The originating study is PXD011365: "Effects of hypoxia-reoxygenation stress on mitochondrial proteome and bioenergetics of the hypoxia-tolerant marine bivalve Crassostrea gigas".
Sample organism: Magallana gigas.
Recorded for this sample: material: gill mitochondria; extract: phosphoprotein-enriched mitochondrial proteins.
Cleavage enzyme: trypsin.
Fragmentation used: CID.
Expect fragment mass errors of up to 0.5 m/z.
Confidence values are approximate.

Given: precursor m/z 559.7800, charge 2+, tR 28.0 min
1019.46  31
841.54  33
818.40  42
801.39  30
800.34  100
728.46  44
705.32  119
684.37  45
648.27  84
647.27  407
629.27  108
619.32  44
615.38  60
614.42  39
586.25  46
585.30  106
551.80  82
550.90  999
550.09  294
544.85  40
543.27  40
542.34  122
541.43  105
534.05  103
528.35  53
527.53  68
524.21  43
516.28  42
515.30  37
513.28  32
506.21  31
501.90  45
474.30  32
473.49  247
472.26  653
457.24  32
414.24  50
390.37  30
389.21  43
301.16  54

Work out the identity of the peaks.
301.16 -> y(3)-NH3; 472.26 -> y(5); 506.21 -> a(5); 516.28 -> b(5)-H2O; 524.21 -> y(10)^2; 534.05 -> b(5); 550.90 -> p-H2O^2; 585.30 -> y(6); 586.25 -> y(6) iso1; 619.32 -> a(6); 629.27 -> b(6)-H2O; 647.27 -> b(6); 648.27 -> b(6) iso1; 684.37 -> y(7); 801.39 -> b(8)

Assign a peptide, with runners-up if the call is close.
ATDM[Oxidation]VIPGNGK - 0.99

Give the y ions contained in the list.
y5, y6, y7 and y10.